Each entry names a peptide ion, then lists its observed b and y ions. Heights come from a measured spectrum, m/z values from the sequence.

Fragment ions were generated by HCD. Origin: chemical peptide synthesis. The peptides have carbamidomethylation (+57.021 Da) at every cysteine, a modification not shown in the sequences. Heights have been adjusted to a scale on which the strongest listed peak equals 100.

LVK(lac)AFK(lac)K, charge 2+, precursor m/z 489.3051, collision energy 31
147.113 27 y1
213.160 29 b2
347.229 28 y2
383.229 26 y5^2+
413.276 13 b3
432.763 17 y6^2+
484.313 3 b4
494.297 30 y3
565.334 60 y4
765.451 100 y5
831.497 1 b6
864.519 20 y6

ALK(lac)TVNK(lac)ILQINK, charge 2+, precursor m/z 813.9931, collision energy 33
147.113 37 y1
185.128 33 b2
261.156 91 y2
374.240 54 y3
385.245 100 b3
486.292 21 b4
502.298 54 y4
585.361 8 b5
615.382 73 y5
699.404 10 b6
728.466 39 y6
899.520 18 b7
928.583 21 y7
1042.625 83 y8
1125.688 10 b9
1141.694 51 y9
1242.742 80 y10
1442.858 14 y11

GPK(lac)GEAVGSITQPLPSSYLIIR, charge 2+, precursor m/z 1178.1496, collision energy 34
155.081 19 b2
175.119 100 y1
288.203 12 y2
355.198 22 b3
711.367 17 b7
768.389 16 b8
855.421 31 b9
968.505 77 b10
1744.000 40 y16

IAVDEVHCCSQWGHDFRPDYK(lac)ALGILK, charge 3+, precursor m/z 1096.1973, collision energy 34
147.113 100 y1
185.128 87 b2
260.197 88 y2
284.197 28 b3
399.224 19 b4
430.302 43 y4
528.266 26 b5
543.386 16 y5
614.424 19 y6
764.394 30 b7
977.603 22 y8
1189.683 17 y10

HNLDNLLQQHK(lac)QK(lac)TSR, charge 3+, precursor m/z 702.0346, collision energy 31
175.119 45 y1
252.109 100 b2
262.151 15 y2
282.161 5 y4^2+
297.635 5 b5^2+
354.177 12 b6^2+
363.199 17 y3
365.193 21 b3
474.749 2 b8^2+
480.220 20 b4
514.778 22 y7^2+
563.315 13 y4
578.807 10 y8^2+
594.263 25 b5
607.307 22 b10^2+
642.836 17 y9^2+
691.373 36 y5
699.378 20 y10^2+
707.347 41 b6
755.920 16 y11^2+
771.395 13 b12^2+
812.942 7 y12^2+
820.431 15 b7
870.455 21 y13^2+
871.453 9 b13^2+
891.489 43 y6
921.977 5 b14^2+
926.997 37 y14^2+
948.490 4 b8
984.019 61 y15^2+
1028.548 37 y7
1076.548 12 b9
1156.607 21 y8
1213.607 5 b10
1284.666 13 y9
1397.750 25 y10
1624.877 1 y12

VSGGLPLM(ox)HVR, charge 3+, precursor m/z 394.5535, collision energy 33
175.119 100 y1
187.108 17 b2
274.187 18 y2
384.713 62 y6^2+
411.246 24 y3
558.282 25 y4
671.366 31 y5
768.419 58 y6

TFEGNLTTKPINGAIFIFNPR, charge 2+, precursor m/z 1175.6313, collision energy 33
175.119 6 y1
249.123 5 b2
272.172 7 y2
386.215 6 y3
533.283 6 y4
549.230 5 b5
646.367 4 y5
662.314 5 b6
793.436 7 y6
1034.578 8 y9
1148.621 13 y10
1358.758 100 y12
1486.853 11 y13
1587.901 13 y14
1688.948 9 y15

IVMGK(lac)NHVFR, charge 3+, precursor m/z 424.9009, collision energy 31
175.119 30 y1
213.160 19 b2
322.187 58 y2
336.682 4 y5^2+
421.256 11 y3
436.741 13 y6^2+
465.251 38 y7^2+
530.771 100 y8^2+
558.315 13 y4
580.306 24 y9^2+
601.338 2 b5
672.358 16 y5
872.474 3 y6
929.495 22 y7
1060.536 2 y8

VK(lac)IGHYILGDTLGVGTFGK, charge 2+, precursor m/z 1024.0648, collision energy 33
147.113 25 y1
204.134 61 y2
300.192 84 b2
351.203 74 y3
413.276 20 b3
452.250 35 y4
470.297 10 b4
509.272 100 y5
607.356 54 b5
608.340 21 y6
635.346 28 b11^2+
665.362 72 y7
720.398 11 b13^2+
770.420 89 b6
778.446 25 y8
789.420 11 y15^2+
879.493 34 y9
883.504 56 b7
974.531 14 y18^2+
994.520 17 y10
996.588 35 b8
1051.542 68 y11
1164.626 71 y12
1168.636 38 b10
1269.684 18 b11
1277.710 43 y13
1439.789 26 b13
1440.773 68 y14
1538.858 18 b14
1595.879 11 b15
1634.854 19 y16

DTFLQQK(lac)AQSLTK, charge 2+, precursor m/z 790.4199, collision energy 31
147.113 100 y1
217.082 59 b2
248.160 50 y2
361.245 16 y3
364.150 64 b3
448.277 65 y4
467.237 3 b7^2+
477.234 25 b4
552.306 4 y9^2+
576.335 18 y5
605.293 12 b5
608.848 9 y10^2+
647.372 79 y6
717.367 3 b12^2+
733.352 10 b6
847.488 37 y7
975.547 32 y8
1103.605 34 y9

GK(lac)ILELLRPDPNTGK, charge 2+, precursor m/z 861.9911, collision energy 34
147.113 13 y1
204.134 19 y2
258.145 100 b2
305.182 19 y3
371.229 40 b3
419.225 5 y4
484.313 10 b4
516.278 79 y5
555.817 2 y10^2+
613.356 9 b5
676.880 6 y12^2+
726.440 7 b6
728.357 13 y7
733.422 7 y13^2+
884.458 15 y8
995.625 21 b8
997.543 18 y9
1110.627 24 y10
1207.704 77 b10
1239.669 31 y11
1352.753 38 y12
1418.800 8 b12
1465.837 17 y13
1519.848 2 b13